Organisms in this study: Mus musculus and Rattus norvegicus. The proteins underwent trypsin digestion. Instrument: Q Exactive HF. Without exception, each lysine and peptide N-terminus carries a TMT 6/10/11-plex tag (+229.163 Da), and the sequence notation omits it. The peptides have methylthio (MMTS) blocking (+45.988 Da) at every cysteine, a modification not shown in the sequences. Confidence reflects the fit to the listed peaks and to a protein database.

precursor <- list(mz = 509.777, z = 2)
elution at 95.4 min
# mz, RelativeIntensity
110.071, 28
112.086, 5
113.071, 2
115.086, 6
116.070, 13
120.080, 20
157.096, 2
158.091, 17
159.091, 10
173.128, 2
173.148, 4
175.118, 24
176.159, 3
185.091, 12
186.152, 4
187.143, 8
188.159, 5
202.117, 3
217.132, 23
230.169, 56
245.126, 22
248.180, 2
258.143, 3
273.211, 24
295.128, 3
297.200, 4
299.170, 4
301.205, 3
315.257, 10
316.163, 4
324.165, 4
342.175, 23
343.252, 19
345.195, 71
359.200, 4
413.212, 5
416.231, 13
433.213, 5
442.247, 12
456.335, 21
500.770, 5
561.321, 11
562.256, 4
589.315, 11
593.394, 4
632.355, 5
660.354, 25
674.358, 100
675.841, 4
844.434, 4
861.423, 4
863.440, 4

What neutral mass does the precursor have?
It comes to 1017.539 Da, via (m/z − 1.00728) × 2.

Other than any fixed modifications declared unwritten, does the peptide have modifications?
None to report.

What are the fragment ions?
674.358 = y6+, 345.195 = b1+, 230.169 = intact tag, 660.354 = b4+, 175.118 = y1+, 342.175 = y3-NH3+, 245.126 = y2-NH3+, 120.080 = immonium F, 158.091 = y1-NH3+, 442.247 = b2+, 185.091 = int PS, 561.321 = a3+, 589.315 = b3+, 500.770 = precursor-H2O++, 112.086 = immonium R-NH3, 413.212 = y4-NH3+, 632.355 = a4+, 359.200 = y3+, 316.163 = int PFA, 844.434 = b6+, 157.096 = int PS-CO

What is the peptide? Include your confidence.
DPFAPSR - fairly high